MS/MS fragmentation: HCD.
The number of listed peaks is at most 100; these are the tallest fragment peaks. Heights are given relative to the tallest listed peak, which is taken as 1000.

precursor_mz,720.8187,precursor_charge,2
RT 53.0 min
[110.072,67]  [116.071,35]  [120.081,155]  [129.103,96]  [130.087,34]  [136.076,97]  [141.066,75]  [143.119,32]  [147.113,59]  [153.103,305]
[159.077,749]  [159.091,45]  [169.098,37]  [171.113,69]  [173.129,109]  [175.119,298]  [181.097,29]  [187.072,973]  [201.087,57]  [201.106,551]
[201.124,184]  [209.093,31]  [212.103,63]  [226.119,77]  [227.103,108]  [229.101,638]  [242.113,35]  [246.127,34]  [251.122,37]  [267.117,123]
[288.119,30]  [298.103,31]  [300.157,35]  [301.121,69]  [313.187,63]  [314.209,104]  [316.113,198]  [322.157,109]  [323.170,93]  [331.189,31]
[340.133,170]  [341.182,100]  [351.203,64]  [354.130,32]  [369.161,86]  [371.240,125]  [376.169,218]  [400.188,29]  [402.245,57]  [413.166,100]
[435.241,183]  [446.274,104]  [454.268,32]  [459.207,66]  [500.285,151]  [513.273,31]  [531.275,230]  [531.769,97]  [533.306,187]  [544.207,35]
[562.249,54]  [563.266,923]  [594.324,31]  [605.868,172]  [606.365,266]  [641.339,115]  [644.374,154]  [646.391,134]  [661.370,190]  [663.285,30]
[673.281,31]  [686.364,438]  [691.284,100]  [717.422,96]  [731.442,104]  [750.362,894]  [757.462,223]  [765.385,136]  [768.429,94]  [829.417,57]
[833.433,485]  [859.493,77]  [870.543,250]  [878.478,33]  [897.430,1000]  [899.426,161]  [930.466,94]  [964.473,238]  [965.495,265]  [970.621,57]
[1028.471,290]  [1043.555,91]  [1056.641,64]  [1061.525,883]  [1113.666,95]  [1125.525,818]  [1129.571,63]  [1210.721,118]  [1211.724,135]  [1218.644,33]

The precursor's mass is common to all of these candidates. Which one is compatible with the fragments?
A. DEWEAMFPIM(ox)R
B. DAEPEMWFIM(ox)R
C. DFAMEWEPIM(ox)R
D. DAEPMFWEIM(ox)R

The answer is D.

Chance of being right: 99%
Assignments: 175.119 y1, 322.157 y2, 435.241 y3, 750.362 y5, 897.430 y6, 1028.471 y7, 1125.525 y8, 563.266 y8^2, 187.072 b2, 316.113 b3, 413.166 b4, 544.207 b5, 371.240 y3-CH4SO, 500.285 y4-CH4SO, 686.364 y5-CH4SO, 833.433 y6-CH4SO, 964.473 y7-CH4SO, 1061.525 y8-CH4SO, 298.103 b3-H2O, 159.077 a2, 288.119 a3, 376.169 int PMF, 562.249 int PMFW, 120.081 imm F, 159.091 imm W